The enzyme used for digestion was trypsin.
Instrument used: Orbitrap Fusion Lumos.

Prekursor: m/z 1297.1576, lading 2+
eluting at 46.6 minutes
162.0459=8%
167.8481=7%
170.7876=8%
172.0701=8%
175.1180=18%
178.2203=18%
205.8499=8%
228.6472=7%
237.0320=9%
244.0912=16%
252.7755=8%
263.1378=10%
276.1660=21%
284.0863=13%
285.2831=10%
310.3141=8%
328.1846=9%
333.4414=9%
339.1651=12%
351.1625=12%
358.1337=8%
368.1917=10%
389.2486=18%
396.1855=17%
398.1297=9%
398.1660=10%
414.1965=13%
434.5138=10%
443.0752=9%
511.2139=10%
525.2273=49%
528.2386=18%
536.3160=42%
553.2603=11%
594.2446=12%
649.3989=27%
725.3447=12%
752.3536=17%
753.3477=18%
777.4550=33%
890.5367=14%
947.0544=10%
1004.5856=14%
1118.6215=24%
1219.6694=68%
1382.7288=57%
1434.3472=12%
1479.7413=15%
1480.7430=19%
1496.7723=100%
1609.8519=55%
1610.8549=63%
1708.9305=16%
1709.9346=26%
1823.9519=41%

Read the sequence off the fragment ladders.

The neutral mass is 2592.301 Da for the 2+ precursor at m/z 1297.1576.

y ions: C-terminus first, starting mass water plus a proton (19.018):
y1 175.1180: +156.1002 = R
y2 276.1660: +101.0480 = T
y3 389.2486: +113.0826 = L/I
y4 536.3160: +147.0674 = F
y5 649.3989: +113.0829 = L/I
y6 777.4550: +128.0561 = Q
y7 890.5367: +113.0817 = L/I
y8 1004.5856: +114.0489 = N
y9 1118.6215: +114.0359 = N
y10 1219.6694: +101.0479 = T
y11 1382.7288: +163.0594 = Y
y12 1496.7723: +114.0435 = N
y13 1609.8519: +113.0796 = L/I
y14 1708.9305: +99.0786 = V
y15 1823.9519: +115.0214 = D
Subtract the last y ion from the whole peptide (MH+): 769.36 = an unassigned stretch

Sequence with mass gaps: {769.36}DVLNYTNNLQLFLTR. L = Leu or Ile.

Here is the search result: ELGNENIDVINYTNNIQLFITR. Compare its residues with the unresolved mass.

- ELGNENI: calculated 769.361, observed 769.36
The peptide's calculated mass is 2592.318 Da.

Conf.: very high
Explained peaks: 172.0701 -> internal GN, 175.1180 -> y1, 244.0912 -> internal NE, 276.1660 -> y2, 328.1846 -> internal IDV, 358.1337 -> internal NEN, 389.2486 -> y3, 396.1855 -> b4-H2O, 414.1965 -> b4, 525.2273 -> b5-H2O, 536.3160 -> y4, 649.3989 -> y5, 752.3536 -> b7-H2O, 777.4550 -> y6, 890.5367 -> y7, 1004.5856 -> y8, 1118.6215 -> y9, 1219.6694 -> y10, 1382.7288 -> y11, 1479.7413 -> y12-NH3, 1480.7430 -> y12-NH3 13C, 1496.7723 -> y12, 1609.8519 -> y13, 1610.8549 -> y13 13C, 1708.9305 -> y14, 1709.9346 -> y14 13C, 1823.9519 -> y15